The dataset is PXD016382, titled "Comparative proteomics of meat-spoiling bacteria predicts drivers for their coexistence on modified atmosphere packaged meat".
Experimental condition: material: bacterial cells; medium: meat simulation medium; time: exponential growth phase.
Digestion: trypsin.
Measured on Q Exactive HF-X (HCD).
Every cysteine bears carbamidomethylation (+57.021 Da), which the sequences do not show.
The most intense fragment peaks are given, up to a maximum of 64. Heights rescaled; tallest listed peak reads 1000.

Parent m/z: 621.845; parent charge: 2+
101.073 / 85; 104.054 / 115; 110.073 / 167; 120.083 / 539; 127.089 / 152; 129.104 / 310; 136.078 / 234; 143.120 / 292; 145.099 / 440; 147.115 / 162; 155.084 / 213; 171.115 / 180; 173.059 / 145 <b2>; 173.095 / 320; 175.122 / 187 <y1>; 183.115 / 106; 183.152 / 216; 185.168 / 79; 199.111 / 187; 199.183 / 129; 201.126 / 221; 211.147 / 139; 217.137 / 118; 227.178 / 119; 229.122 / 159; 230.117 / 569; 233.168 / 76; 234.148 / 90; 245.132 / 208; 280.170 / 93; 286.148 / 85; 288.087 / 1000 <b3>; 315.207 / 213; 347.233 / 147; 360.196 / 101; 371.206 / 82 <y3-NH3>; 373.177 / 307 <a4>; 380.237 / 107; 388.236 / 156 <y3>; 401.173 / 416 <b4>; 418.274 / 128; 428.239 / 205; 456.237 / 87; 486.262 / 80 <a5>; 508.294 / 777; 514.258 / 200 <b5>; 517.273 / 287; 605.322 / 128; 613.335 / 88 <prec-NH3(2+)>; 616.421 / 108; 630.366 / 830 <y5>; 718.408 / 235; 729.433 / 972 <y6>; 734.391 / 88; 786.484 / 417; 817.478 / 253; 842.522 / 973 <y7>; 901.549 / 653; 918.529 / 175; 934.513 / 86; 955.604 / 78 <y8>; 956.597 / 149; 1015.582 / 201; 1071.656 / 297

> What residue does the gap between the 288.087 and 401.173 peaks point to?
It works out to 113.086, which fits leucine or isoleucine (L/I) (residue mass 113.084).

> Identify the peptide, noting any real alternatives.
1) DGDILVLENVR, probability 99%

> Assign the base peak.
Ion: b3. m/z: 288.087. Corresponds to the first 3 residues (DGD), charge 1+.

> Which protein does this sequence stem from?
Phosphoglycerate kinase (pgk, A0A1D2KJJ8, Brochothrix thermosphacta), residues 108 to 118.